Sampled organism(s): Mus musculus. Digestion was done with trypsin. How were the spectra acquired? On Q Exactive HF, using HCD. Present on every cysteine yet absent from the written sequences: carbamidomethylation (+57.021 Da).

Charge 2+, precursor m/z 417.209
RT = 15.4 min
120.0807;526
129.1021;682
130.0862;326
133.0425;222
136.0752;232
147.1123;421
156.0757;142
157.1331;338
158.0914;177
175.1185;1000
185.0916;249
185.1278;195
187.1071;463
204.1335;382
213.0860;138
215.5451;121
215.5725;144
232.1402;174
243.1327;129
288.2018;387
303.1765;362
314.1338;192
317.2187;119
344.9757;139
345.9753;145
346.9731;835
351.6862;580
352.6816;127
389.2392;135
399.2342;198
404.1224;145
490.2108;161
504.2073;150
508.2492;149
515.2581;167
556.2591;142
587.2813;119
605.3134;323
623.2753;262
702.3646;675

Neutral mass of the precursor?
Subtract 1.00728 from the m/z and multiply the result by 2: 832.403 Da.

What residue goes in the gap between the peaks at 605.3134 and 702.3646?
Peak-to-peak difference 97.0512; matches proline (P), residue mass 97.0528.

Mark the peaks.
[(129.1021, "y1-H2O+"), (130.0862, "y1-NH3+"), (147.1123, "y1+"), (314.1338, "int. PSE"), (351.6862, "y6++"), (389.2392, "y3+"), (556.2591, "int. PSELE"), (605.3134, "y5+"), (702.3646, "y6+")]

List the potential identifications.
MPSELEK, probable

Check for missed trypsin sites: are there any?
No site was missed.

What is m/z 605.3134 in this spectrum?
The peak at m/z 605.3134 belongs to y5+, i.e. the last 5 residues (SELEK), charge 1+.